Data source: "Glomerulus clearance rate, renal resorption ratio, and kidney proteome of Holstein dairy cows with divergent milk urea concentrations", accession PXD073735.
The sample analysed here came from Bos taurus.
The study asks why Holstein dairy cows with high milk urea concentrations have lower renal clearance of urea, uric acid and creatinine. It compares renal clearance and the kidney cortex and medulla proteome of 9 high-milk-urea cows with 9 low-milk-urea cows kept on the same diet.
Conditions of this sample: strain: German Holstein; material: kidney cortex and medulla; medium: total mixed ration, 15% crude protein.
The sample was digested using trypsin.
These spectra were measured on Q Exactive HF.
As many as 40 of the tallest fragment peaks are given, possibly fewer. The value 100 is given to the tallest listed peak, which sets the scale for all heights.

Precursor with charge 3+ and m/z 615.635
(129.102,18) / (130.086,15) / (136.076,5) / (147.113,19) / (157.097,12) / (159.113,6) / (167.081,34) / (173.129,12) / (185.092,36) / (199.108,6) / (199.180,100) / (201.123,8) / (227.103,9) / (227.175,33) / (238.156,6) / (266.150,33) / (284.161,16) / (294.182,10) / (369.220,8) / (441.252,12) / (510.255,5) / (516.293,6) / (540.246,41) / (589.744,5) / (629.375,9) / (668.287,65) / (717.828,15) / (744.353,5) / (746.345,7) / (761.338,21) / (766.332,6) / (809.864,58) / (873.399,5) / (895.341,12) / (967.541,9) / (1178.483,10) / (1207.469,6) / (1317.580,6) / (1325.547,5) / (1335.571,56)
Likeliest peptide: ILPSVPEVDESTDFFK + a sodium ion in place of a proton (+21.982 Da) (site open), 90%
Taxon: Bos taurus; Neutral mass: 1843.883 Da
What each peak is: 129.102 y1-H2O, 130.086 y1-NH3, 147.113 y1, 157.097 internal PS-CO, 167.081 internal PS-H2O, 185.092 internal PS, 199.108 internal PE-CO, 199.180 a2, 227.103 internal PE, 227.175 b2, 266.150 internal PSV-H2O, 284.161 internal PSV, 294.182 y2, 441.252 y3, 510.255 internal PSVPE, 540.246 y14+++, 668.287 y11++, 717.828 y12++, 744.353 y6, 761.338 y13++, 809.864 y14++, 873.399 y7, 1335.571 y11